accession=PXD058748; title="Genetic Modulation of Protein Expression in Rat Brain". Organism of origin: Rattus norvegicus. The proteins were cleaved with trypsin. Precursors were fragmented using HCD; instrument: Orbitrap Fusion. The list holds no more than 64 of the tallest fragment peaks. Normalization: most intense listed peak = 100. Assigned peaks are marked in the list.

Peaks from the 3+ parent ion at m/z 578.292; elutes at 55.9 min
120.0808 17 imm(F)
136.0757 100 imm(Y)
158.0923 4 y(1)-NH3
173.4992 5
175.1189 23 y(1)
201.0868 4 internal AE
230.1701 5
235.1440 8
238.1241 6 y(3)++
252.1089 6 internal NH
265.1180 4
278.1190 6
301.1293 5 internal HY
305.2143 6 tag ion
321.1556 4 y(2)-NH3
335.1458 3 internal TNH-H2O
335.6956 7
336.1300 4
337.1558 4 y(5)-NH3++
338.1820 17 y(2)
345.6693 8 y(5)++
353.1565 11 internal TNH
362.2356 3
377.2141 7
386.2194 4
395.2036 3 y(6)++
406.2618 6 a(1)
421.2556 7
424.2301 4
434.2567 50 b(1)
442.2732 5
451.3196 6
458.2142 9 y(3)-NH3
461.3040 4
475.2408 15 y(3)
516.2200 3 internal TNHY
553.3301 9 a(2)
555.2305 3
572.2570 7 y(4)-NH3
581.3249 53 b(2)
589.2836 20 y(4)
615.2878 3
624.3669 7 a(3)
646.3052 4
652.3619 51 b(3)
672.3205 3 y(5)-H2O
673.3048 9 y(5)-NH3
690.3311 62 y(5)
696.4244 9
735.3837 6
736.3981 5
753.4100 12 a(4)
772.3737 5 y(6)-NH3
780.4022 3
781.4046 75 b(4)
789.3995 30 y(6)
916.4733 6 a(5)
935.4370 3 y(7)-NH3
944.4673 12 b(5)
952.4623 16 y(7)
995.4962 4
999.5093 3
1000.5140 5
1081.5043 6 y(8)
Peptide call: [+304.2071]-EFAEYVTNHYR
Reliability: confident
Modified residues: a TMTpro tag on the N-terminus | Molecular formula: C73[13C]7H114N18[15N]2O23 | Share of listed intensity explained: 85% | Backbone bonds with an ion: 10 of 10 | Precursor neutral mass: 1731.854 Da